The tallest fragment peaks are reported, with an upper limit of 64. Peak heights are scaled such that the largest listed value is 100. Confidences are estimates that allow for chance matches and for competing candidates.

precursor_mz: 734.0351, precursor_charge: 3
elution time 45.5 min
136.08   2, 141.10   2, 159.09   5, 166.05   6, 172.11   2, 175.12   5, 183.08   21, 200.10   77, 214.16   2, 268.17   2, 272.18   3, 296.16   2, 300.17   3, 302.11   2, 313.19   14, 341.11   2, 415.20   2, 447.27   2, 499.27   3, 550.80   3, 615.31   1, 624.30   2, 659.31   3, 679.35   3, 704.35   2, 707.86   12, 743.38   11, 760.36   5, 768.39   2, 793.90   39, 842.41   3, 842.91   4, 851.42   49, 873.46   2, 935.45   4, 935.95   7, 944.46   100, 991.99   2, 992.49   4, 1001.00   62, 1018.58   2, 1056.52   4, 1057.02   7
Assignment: AQIWDTAGQERYRAITSAY, probability 0.99
Mods: none | Monoisotopic mass: 2199.0709 Da | Error: +5.7 ppm | Explained intensity: 92% | Cleavages seen: 8 of 18 | Neutral mass: 2199.083 Da
Annotation: 136.08 -> imm. Y, 159.09 -> imm. W, 172.11 -> a2, 183.08 -> b2-NH3, 200.10 -> b2, 272.18 -> IW-CO internal, 296.16 -> b3-NH3, 300.17 -> IW internal, 302.11 -> WD internal, 313.19 -> b3, 415.20 -> IWD internal, 499.27 -> b4, 550.80 -> y9(2+), 679.35 -> y11(2+), 707.86 -> y12(2+), 743.38 -> y13(2+), 793.90 -> y14(2+), 842.41 -> y15-H2O(2+), 842.91 -> y15-H2O(2+) M+1, 851.42 -> y15(2+), 935.45 -> y16-H2O(2+), 935.95 -> y16-NH3(2+), 944.46 -> y16(2+), 991.99 -> y17-H2O(2+), 992.49 -> y17-NH3(2+), 1001.00 -> y17(2+), 1056.52 -> y18-NH3(2+), 1057.02 -> y18-NH3(2+) M+1

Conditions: The sample material stems from Homo sapiens. Ion dissociation was performed by HCD.